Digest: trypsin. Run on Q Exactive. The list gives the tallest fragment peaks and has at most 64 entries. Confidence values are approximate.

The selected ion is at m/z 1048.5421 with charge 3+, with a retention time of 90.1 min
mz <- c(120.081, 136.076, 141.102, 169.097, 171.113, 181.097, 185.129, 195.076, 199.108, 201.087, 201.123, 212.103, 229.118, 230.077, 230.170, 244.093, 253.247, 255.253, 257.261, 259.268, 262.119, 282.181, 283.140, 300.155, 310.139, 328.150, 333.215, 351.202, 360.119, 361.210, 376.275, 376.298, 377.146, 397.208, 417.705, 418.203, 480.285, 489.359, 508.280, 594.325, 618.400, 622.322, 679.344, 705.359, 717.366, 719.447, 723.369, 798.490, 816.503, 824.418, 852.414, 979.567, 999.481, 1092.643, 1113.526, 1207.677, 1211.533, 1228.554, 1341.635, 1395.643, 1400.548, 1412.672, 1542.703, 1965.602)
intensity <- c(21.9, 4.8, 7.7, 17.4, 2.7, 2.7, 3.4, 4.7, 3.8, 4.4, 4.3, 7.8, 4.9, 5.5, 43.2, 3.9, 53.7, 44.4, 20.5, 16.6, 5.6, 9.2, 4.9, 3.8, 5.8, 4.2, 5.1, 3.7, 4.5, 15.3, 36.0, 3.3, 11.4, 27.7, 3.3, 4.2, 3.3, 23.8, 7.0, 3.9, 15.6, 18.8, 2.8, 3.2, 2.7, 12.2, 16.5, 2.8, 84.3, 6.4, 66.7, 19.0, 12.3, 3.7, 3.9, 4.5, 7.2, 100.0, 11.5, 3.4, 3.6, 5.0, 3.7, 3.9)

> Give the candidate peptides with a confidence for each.
* (tmt)-MFNTEFNDIAENPALDLYPTELK(tmt)	0.99

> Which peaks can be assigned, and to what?
376.275 = y(1); 489.359 = y(2); 618.400 = y(3); 719.447 = y(4); 816.503 = y(5); 979.567 = y(6); 1092.643 = y(7); 1207.677 = y(8); 361.210 = b(1); 508.280 = b(2); 622.322 = b(3); 723.369 = b(4); 852.414 = b(5); 999.481 = b(6); 1113.526 = b(7); 1228.554 = b(8); 1341.635 = b(9); 1412.672 = b(10); 798.490 = y(5)-18; 705.359 = b(4)-18; 1211.533 = b(8)-17; 1395.643 = b(10)-17; 333.215 = a(1); 480.285 = a(2); 594.325 = a(3); 824.418 = a(5); 141.102 = internal-PA-28; 169.097 = internal-PA; 171.113 = internal-PT-28; 181.097 = internal-PT-18; 185.129 = internal-IA; 199.108 = internal-PT; 201.087 = internal-AE; 201.123 = internal-DI-28; 212.103 = internal-NP; 229.118 = internal-DI; 230.077 = internal-ND; 244.093 = internal-EN; 262.119 = internal-FN; 282.181 = internal-PAL; 283.140 = internal-NPA; 300.155 = internal-DIA; 310.139 = internal-PTE-18; 328.150 = internal-PTE; 377.146 = internal-FND; 397.208 = internal-PALD; 120.081 = immonium F; 136.076 = immonium Y; 230.170 = whole tag

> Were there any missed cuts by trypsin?
Zero missed sites.

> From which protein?
GST C-terminal domain-containing protein (KIW84_073358, A0A9D4ZX85, Pisum sativum), residues 182 to 204.

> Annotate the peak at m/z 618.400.
The m/z 618.400 peak is y(3), meaning the last 3 residues (ELK), charge 1+.